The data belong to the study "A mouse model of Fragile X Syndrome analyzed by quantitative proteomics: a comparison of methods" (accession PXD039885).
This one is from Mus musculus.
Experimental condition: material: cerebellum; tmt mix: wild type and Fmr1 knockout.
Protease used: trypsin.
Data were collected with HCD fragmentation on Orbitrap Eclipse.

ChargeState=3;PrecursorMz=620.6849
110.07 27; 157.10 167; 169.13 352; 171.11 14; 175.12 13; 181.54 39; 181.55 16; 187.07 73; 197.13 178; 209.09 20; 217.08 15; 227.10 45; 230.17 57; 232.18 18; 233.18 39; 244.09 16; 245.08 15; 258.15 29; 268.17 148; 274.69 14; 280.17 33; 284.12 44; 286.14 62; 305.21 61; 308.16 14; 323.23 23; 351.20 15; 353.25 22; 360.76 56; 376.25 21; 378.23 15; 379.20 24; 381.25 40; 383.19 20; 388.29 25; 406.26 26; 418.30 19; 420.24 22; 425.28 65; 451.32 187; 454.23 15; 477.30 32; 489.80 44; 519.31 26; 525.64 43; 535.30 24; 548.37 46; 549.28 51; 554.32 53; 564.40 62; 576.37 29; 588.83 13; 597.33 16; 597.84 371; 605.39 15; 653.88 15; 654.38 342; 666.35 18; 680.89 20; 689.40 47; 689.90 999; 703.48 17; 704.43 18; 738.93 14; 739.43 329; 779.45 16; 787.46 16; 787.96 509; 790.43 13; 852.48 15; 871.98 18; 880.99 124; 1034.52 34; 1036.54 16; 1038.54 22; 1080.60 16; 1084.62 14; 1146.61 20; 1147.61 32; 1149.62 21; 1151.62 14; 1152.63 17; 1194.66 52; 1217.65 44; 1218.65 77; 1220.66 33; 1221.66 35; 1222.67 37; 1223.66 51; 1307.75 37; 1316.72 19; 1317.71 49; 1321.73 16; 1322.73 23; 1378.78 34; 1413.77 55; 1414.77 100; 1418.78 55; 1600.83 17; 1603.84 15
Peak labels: 451.32 -> y1 | 564.40 -> y2 | 360.76 -> y3^2+ | 425.28 -> y4^2+ | 489.80 -> y5^2+ | 554.32 -> y6^2+ | 1194.66 -> y7 | 597.84 -> y7^2+ | 1307.75 -> y8 | 654.38 -> y8^2+ | 1378.78 -> y9 | 689.90 -> y9^2+ | 739.43 -> y10^2+ | 787.96 -> y11^2+ | 525.64 -> y11^3+ | 852.48 -> y12^2+ | 880.99 -> y13^2+ | 157.10 -> b2 | 286.14 -> b3 | 383.19 -> b4 | 703.48 -> y3-NH3 | 588.83 -> y7-H2O^2+ | 680.89 -> y9-H2O^2+ | 779.45 -> y11-NH3^2+ | 871.98 -> y13-H2O^2+ | 258.15 -> a3 | 169.13 -> internal-PV-CO | 171.11 -> internal-VA | 187.07 -> internal-GE | 197.13 -> internal-PV | 209.09 -> internal-EP-H2O | 217.08 -> internal-SE | 227.10 -> internal-EP | 268.17 -> internal-PVA | 284.12 -> internal-GEP | 381.25 -> internal-PVAL | 305.21 -> tag ion
Rank 1: VGEPVALSEEERLK[TMTpro]
ID confidence: secure, 99%
Mods: a TMTpro tag on K14
Formula: C75[13C]7H139N19[15N]2O27
Calculated mass: 1859.0325 Da
Intensity explained: 73%
Backbone bonds with an ion: 13 of 13
Protein: Splicing factor 3B subunit 2 (Sf3b2, Q3UJB0)
Protein positions: 135-148
Neutral mass: 1859.033 Da
Residues the ladder does not order: none